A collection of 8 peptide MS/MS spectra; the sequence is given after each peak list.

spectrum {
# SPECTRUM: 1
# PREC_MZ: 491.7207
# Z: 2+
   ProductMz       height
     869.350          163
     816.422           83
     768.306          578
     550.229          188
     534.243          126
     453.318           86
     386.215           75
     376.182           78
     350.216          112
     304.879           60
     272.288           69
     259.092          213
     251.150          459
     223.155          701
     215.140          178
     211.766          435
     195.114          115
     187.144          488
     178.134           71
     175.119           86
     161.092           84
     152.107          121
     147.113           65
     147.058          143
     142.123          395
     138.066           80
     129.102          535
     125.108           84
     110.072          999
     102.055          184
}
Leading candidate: LTSMC[+71.0371]NDK
Confidence: high
Precursor neutral mass: 981.427 Da
Fragment annotation: 147.113 y(1) | 376.182 y(3) | 550.229 y(4) | 768.306 y(6) | 869.350 y(7) | 215.140 b(2) | 129.102 y(1)-18 | 187.144 a(2)

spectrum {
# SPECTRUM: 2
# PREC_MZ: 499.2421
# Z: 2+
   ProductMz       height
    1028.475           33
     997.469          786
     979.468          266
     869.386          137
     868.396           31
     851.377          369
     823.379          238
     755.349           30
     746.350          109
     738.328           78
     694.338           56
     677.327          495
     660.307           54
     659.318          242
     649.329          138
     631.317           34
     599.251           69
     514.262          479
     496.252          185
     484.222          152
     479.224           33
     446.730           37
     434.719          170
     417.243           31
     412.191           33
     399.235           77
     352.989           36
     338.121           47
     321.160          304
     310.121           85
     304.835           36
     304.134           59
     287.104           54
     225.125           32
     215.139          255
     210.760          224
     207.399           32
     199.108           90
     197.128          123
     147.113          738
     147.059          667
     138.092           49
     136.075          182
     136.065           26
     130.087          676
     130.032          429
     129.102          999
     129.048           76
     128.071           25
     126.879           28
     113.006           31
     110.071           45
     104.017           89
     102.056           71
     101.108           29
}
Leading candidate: ELRDYC[+71.0371]K
Confidence: high
Precursor neutral mass: 996.470 Da
Fragment annotation: 147.113 y(1) | 321.160 y(2) | 484.222 y(3) | 599.251 y(4) | 755.349 y(5) | 434.719 y(6)^2+ | 399.235 b(3) | 514.262 b(4) | 677.327 b(5) | 851.377 b(6) | 129.102 y(1)-18 | 130.087 y(1)-17 | 304.134 y(2)-17 | 738.328 y(5)-17 | 225.125 b(2)-18 | 496.252 b(4)-18 | 659.318 b(5)-18 | 102.056 a(1) | 215.139 a(2) | 649.329 a(5) | 823.379 a(6) | 101.108 imm K | 136.075 imm Y

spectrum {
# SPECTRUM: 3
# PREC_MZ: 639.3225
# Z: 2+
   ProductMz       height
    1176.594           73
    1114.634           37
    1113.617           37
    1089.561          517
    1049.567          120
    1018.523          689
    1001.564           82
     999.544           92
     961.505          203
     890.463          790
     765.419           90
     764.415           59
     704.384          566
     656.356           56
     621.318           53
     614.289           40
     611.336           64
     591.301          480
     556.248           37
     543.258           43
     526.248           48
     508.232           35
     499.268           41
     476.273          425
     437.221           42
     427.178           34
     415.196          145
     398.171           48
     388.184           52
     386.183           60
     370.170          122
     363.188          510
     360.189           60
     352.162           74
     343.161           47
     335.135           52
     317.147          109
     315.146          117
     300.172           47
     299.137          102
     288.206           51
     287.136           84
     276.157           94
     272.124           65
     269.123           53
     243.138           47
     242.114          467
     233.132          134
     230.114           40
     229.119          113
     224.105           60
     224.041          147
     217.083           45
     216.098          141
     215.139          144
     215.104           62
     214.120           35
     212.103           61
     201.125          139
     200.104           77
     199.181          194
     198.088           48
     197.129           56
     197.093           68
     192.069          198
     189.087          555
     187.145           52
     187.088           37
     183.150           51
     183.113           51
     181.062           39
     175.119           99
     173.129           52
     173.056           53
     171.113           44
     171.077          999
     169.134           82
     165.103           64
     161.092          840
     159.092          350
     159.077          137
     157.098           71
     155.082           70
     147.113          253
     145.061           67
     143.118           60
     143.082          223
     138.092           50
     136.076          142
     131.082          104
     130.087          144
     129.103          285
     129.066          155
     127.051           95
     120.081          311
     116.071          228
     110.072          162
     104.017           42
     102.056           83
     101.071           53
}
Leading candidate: TSAGAWLDISEK
Confidence: very high
Mods: none
Formula: C56H88N14O20
Precursor mass error: +0.4 ppm
Precursor neutral mass: 1276.630 Da
Residues the ladder does not order: none
Fragment annotation: 147.113 y(1) | 276.157 y(2) | 363.188 y(3) | 476.273 y(4) | 591.301 y(5) | 704.384 y(6) | 890.463 y(7) | 961.505 y(8) | 1018.523 y(9) | 1089.561 y(10) | 1176.594 y(11) | 189.087 b(2) | 317.147 b(4) | 388.184 b(5) | 129.103 y(1)-18 | 130.087 y(1)-17 | 437.221 y(7)-17^2+ | 171.077 b(2)-18 | 242.114 b(3)-18 | 299.137 b(4)-18 | 370.170 b(5)-18 | 556.248 b(6)-18 | 161.092 a(2) | 360.189 a(5) | 101.071 internal AG-28 | 129.066 internal AG | 131.082 internal SA-28 | 159.077 internal SA | 173.129 internal IS-28 | 183.113 internal IS-18 | 198.088 internal SAG-18 | 200.104 internal AGA | 201.125 internal IS | 216.098 internal SAG | 217.083 internal SE | 229.119 internal LD | 287.136 internal SAGA | 300.172 internal WL | 315.146 internal GAW | 386.183 internal AGAW | 415.196 internal WLD | 102.056 imm E | 159.092 imm W

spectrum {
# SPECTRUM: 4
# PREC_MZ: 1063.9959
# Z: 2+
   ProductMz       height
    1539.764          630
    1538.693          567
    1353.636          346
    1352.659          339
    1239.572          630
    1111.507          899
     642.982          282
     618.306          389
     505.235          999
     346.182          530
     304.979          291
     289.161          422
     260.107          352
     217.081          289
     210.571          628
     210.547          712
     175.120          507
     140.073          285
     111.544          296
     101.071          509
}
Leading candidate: QMSELDALQC[+71.0371]FATISENR
Confidence: high
Precursor neutral mass: 2125.977 Da
Fragment annotation: 175.120 y(1) | 289.161 y(2) | 505.235 y(4) | 1111.507 y(9) | 1239.572 y(10) | 1352.659 y(11) | 260.107 b(2) | 101.071 a(1) | 217.081 internal SE

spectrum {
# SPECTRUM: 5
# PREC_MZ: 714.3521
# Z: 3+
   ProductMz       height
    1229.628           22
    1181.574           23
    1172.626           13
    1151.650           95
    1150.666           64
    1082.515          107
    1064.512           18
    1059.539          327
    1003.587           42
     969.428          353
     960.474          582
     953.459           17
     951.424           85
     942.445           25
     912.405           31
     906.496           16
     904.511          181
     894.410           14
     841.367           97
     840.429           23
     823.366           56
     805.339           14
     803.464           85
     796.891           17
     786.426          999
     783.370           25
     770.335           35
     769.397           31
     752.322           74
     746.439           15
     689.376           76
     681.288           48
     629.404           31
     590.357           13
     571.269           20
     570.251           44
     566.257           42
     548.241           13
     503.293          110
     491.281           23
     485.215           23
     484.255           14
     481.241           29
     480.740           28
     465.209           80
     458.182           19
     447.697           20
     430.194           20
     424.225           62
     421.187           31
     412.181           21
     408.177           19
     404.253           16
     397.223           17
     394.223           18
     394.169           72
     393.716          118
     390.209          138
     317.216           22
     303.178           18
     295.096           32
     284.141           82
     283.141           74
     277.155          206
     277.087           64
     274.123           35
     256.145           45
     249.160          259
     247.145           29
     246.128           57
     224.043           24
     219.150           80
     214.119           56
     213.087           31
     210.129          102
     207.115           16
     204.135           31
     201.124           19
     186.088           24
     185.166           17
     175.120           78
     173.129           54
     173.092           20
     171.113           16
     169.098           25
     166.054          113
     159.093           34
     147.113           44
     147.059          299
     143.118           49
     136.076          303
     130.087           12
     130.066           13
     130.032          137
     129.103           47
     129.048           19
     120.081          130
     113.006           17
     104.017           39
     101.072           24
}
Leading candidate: EPGQATDAAAGIVC[+71.0371]PWLSQR
Confidence: high
Precursor neutral mass: 2140.034 Da
Fragment annotation: 175.120 y(1) | 303.178 y(2) | 390.209 y(3) | 503.293 y(4) | 689.376 y(5) | 786.426 y(6) | 393.716 y(6)^2+ | 960.474 y(7) | 480.740 y(7)^2+ | 1059.539 y(8) | 1172.626 y(9) | 412.181 b(4) | 770.335 b(8) | 841.367 b(9) | 912.405 b(10) | 969.428 b(11) | 1082.515 b(12) | 1181.574 b(13) | 769.397 y(6)-17 | 394.169 b(4)-18 | 465.209 b(5)-18 | 566.257 b(6)-18 | 681.288 b(7)-18 | 752.322 b(8)-18 | 823.366 b(9)-18 | 951.424 b(11)-18 | 1064.512 b(12)-18 | 143.118 internal GI-28 | 171.113 internal GI | 173.092 internal AT | 173.129 internal LS-28 | 186.088 internal GQ | 201.124 internal LS | 214.119 internal AAA | 246.128 internal VC[+71.0371]-28 | 256.145 internal PW-28 | 274.123 internal VC[+71.0371] | 283.141 internal PGQ | 284.141 internal PW | 397.223 internal PWL | 458.182 internal C[+71.0371]PW | 484.255 internal PWLS | 570.251 internal PGQATD | 571.269 internal C[+71.0371]PWL | 101.072 imm Q | 159.093 imm W | 481.241 y(7)^2+ iso1

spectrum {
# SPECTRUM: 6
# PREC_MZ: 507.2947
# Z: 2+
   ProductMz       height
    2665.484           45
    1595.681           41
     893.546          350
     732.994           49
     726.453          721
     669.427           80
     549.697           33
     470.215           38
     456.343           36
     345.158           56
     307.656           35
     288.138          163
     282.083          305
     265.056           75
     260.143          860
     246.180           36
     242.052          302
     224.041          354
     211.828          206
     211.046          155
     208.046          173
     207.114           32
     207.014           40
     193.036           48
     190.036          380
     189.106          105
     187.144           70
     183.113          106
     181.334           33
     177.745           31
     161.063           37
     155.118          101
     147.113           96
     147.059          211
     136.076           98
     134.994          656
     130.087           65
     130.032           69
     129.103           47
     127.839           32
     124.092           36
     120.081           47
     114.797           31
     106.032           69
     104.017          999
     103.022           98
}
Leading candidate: C[+71.0371]LGPNVLVK
Confidence: high
Precursor neutral mass: 1012.575 Da
Fragment annotation: 147.113 y(1) | 246.180 y(2) | 669.427 y(6) | 726.453 y(7) | 288.138 b(2) | 345.158 b(3) | 129.103 y(1)-18 | 130.087 y(1)-17 | 147.059 a(1) | 260.143 a(2)

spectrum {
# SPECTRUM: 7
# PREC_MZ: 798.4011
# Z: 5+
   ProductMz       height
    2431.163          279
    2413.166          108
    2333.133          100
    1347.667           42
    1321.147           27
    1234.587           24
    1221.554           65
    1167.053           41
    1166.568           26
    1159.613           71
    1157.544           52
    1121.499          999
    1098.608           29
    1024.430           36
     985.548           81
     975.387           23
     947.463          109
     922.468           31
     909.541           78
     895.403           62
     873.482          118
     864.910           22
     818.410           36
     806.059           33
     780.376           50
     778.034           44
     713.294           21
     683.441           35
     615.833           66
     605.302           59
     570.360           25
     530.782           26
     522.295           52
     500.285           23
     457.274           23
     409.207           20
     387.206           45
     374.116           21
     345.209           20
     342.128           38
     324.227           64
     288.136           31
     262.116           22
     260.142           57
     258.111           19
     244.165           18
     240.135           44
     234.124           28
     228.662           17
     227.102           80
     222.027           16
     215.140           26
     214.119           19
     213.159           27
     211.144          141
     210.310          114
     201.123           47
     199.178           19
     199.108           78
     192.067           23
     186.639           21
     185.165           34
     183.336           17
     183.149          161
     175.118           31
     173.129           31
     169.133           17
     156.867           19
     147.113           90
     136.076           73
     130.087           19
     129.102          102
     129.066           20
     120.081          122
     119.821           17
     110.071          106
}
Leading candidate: SIIHNSSAHIVAMTGSYFRGDSVPILLPEDEELFDK
Confidence: high
Mods: none
Formula: C178H275N45O57S
Precursor mass error: -0.8 ppm
Precursor neutral mass: 3986.969 Da
Residues the ladder does not order: S1-I2, I3-H9, M13-S22, P24-I25, F34-D35
Fragment annotation: 147.113 y(1) | 409.207 y(3) | 522.295 y(4) | 780.376 y(6) | 895.403 y(7) | 1024.430 y(8) | 1121.499 y(9) | 1234.587 y(10) | 1347.667 y(11) | 201.123 b(2) | 947.463 b(9) | 530.782 b(10)^2+ | 1159.613 b(11) | 387.206 b(11)^3+ | 615.833 b(12)^2+ | 1166.568 b(22)^2+ | 778.034 b(22)^3+ | 2431.163 b(23) | 1321.147 b(25)^2+ | 129.102 y(1)-18 | 130.087 y(1)-17 | 1157.544 b(22)-18^2+ | 2413.166 b(23)-18 | 173.129 a(2) | 183.149 internal PI-28 | 185.165 internal IV-28 | 199.108 internal PE-28 | 211.144 internal PI | 213.159 internal IV | 227.102 internal PE | 324.227 internal PIL | 342.128 internal PED | 374.116 internal EDE | 713.294 internal PEDEEL | 110.071 imm H | 120.081 imm F | 136.076 imm Y

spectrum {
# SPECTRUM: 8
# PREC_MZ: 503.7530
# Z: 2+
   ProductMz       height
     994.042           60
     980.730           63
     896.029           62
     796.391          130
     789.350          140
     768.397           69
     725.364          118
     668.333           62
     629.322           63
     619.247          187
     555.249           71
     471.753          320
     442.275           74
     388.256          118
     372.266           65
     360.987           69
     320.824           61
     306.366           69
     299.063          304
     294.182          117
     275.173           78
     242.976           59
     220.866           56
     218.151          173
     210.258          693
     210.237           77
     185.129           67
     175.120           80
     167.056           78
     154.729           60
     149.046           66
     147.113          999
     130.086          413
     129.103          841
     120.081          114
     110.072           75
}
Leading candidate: RM[Oxidation]GEELGAK
Confidence: very high
Mods: oxidation on M2
Formula: C40H71N13O15S
Precursor mass error: +0.1 ppm
Precursor neutral mass: 1005.491 Da
Residues the ladder does not order: R1-E5
Fragment annotation: 147.113 y(1) | 218.151 y(2) | 275.173 y(3) | 388.256 y(4) | 619.247 b(5) | 789.350 b(7) | 129.103 y(1)-18 | 130.086 y(1)-17 | 629.322 y(6)-17 | 668.333 b(6)-64 | 725.364 b(7)-64 | 796.391 b(8)-64 | 471.753 precursor-64^2+

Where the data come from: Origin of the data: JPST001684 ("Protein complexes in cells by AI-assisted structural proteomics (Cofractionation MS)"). The sample was taken from Bacillus subtilis subsp. subtilis str. 168. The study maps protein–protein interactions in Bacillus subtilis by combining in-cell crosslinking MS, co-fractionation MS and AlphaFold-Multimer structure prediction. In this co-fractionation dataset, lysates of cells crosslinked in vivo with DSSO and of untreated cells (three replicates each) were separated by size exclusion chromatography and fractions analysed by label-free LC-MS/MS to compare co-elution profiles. Digestion enzyme: trypsin. MS/MS acquired on Q Exactive.